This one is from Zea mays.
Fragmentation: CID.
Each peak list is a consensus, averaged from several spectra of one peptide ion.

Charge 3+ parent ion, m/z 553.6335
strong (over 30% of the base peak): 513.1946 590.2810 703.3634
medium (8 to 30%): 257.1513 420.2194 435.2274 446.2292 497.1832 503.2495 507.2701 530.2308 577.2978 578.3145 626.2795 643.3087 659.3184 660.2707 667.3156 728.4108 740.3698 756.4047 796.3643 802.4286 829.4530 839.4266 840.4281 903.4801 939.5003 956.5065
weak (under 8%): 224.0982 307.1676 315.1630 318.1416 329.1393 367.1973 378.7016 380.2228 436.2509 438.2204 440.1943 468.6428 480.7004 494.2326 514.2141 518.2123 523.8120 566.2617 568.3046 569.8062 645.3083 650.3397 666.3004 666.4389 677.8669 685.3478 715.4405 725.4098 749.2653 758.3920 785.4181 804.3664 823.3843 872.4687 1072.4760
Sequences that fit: {"PFGNNLLTVISGAAER": "99%"}
Modified residues: none
Chemical formula: C73H119N21O23
Order not shown by the fragments: P1-N5, A13-R16
Labelled peaks: 446.2292 [y4]; 503.2495 [y5]; 590.2810 [y6]; 703.3634 [y7]; 802.4286 [y8]; 903.4801 [y9]; 530.2308 [b5]; 643.3087 [b6]; 956.5065 [b9]; 685.3478 [y7-H2O]; 626.2795 [b6-NH3]; 839.4266 [b8-H2O]; 329.1393 [int GAAE]; 840.4281 [b8-H2O M+1]